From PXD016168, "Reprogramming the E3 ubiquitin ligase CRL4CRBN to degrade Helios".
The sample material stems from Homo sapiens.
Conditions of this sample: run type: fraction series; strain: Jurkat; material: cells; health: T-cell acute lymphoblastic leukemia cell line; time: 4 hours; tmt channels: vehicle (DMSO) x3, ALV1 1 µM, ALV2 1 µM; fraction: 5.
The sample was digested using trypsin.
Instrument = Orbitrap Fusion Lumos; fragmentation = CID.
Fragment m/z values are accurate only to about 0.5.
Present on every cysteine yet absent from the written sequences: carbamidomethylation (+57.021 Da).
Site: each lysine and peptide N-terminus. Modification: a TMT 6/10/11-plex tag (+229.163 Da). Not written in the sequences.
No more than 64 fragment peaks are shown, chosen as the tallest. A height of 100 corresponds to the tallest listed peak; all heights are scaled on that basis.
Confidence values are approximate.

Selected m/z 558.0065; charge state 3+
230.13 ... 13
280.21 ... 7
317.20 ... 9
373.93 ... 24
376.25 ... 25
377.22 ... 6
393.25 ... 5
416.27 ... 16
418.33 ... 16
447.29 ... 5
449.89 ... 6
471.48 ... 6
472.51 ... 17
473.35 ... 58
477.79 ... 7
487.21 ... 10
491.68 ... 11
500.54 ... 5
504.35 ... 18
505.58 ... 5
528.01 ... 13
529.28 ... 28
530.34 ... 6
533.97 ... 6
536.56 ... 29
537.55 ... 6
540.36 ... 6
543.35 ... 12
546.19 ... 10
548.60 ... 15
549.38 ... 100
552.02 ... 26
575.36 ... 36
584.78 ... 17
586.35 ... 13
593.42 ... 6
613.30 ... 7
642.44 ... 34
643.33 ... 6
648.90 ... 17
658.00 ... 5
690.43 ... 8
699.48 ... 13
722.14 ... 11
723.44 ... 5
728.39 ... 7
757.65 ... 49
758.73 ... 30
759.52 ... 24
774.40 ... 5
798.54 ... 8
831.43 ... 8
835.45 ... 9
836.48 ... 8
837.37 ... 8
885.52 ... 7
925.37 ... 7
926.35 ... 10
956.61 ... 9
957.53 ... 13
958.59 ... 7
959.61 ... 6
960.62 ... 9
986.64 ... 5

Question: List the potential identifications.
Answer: KFTFDAGAK, 99%

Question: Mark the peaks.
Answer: 376.25 -> y1; 377.22 -> y1 isotope; 418.33 -> b3^2+; 447.29 -> y2; 487.21 -> y3-NH3; 491.68 -> b4^2+; 504.35 -> y3; 543.35 -> y8^2+; 549.38 -> b5^2+; 552.02 -> p-H2O^3+; 575.36 -> y4; 584.78 -> b6^2+; 613.30 -> b7^2+; 648.90 -> b8^2+; 690.43 -> y5; 835.45 -> b3

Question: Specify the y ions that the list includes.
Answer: y1, y2, y3, y4, y5 and y8.